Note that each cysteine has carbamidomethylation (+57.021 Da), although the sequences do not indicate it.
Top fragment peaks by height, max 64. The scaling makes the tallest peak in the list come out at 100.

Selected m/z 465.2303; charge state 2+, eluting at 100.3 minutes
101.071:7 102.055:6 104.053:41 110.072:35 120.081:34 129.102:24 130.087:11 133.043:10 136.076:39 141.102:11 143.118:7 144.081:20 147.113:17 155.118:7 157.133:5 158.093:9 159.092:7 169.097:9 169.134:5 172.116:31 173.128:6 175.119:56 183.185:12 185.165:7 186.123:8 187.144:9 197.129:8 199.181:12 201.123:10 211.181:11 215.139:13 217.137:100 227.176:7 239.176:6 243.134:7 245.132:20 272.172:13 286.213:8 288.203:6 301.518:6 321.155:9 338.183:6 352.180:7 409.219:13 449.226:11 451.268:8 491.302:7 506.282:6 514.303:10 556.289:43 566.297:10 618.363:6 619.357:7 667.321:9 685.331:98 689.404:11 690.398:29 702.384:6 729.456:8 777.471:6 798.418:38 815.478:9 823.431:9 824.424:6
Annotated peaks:
- 175.119: y(1)+
- 338.183: y(2)+
- 409.219: y(3)+
- 556.289: y(4)+
- 685.331: y(5)+
- 798.418: y(6)+
- 245.132: b(2)+
- 158.093: y(1)-NH3+
- 321.155: y(2)-NH3+
- 667.321: y(5)-H2O+
- 217.137: a(2)+
- 215.139: internal LE-CO
- 243.134: internal LE
- 102.055: immonium E
- 104.053: immonium M
- 120.081: immonium F
- 136.076: immonium Y
Peptide call: MLEFAYR, probability 0.99
Modified residues: none | Theoretical neutral mass: 928.4477 Da | Explained intensity: 52% | Bonds covered: 6 of 6 | Precursor neutral mass: 928.446 Da | Residues the ladder does not order: none

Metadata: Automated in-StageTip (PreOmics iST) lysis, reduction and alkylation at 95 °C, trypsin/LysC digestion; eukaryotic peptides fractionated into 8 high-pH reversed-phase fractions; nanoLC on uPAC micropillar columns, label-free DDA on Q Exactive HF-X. Recorded for this sample: organism: Gallus gallus; fraction: high-pH fraction 7. The enzyme used for digestion was trypsin. Fragmentation was done with HCD.